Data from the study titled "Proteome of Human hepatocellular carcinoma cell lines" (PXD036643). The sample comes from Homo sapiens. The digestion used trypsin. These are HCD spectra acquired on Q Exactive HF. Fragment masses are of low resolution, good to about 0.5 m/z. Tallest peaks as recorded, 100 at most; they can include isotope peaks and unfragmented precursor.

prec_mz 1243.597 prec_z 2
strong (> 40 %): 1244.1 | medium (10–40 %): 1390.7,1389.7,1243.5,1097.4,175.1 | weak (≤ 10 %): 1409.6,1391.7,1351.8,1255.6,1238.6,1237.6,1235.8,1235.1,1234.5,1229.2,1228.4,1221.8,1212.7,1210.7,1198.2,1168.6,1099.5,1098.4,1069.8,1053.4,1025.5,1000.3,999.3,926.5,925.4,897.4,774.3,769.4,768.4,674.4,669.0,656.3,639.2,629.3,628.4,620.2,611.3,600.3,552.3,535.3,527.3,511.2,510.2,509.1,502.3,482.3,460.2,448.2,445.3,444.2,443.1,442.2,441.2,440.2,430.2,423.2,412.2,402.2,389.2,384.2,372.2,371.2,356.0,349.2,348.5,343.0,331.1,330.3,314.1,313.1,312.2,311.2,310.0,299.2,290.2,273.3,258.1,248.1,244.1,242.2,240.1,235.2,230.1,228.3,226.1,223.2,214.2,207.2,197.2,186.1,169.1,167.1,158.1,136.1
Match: SC[+57.0215]TVLNVEGDALGAGLLQNYVDR plus a sodium ion in place of a proton (+21.982 Da), site not determined - good, 90%
Protein: Neutral amino acid transporter B(0) (SLC1A5, Q15758)
Location: 466-488
Neutral mass: 2485.179 Da
Assignments:
mz,ion
175.1,y1
1097.4,b10
1389.7,y13
1390.7,y13+i
1098.4,b10+i
331.1,b3-H2O
925.4,b8
430.2,b4-H2O
349.2,b3
248.1,b2
897.4,a8
1234.5,parent-H2O²⁺
926.5,b8+i
389.2,y3
774.3,b7
136.1,Y immonium
1069.8,y20²⁺
1409.6,b14
448.2,b4
552.3,y4
158.1,y1-NH3
1168.6,b11
371.2,y3-H2O
290.2,y2
535.3,y4-NH3
230.1,b2-H2O